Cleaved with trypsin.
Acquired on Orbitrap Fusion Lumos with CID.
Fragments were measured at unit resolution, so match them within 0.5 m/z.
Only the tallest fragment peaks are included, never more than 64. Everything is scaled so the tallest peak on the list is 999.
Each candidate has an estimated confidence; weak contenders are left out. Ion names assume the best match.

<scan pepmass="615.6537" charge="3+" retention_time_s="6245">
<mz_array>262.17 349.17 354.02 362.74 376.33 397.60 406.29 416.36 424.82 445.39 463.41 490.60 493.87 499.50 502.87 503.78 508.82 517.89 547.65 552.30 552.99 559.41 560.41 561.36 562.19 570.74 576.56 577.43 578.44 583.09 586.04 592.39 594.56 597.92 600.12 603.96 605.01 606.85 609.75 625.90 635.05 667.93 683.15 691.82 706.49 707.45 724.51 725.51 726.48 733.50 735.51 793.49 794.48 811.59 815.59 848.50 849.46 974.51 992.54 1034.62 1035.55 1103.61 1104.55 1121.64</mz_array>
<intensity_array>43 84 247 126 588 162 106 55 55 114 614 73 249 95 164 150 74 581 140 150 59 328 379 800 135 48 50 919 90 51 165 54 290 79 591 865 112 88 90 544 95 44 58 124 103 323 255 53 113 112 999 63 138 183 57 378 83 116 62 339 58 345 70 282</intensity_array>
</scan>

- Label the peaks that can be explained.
  362.74 y4^2
376.33 y1
406.29 y5^2
416.36 b2
424.82 b6^2
445.39 y2-18
463.41 y2
499.50 y6^2
508.82 b7-18^2
517.89 b7^2
552.30 b8-18^2
559.41 y3-18
560.41 y3-17
561.36 b8^2
577.43 y3
578.44 y3+i
609.75 parent-18^3
625.90 b9-18^2
635.05 b9^2
683.15 b10-18^2
691.82 b10^2
706.49 y4-18 or y10-18^2
724.51 y4
725.51 y4+i
726.48 b11-18^2
733.50 b5
735.51 b11^2
793.49 y5-18
794.48 y5-17
811.59 y5
848.50 b6
849.46 b6+i
1034.62 b7
1035.55 b7+i
1103.61 b8-18
1104.55 b8-18+i
1121.64 b8

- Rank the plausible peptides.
  [+229.1629]-VSSTEDWSFNSK[+229.1629] [99%]

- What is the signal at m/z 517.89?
  For m/z 517.89, the assignment is b7^2: the first 7 residues (VSSTEDW), charge 2+.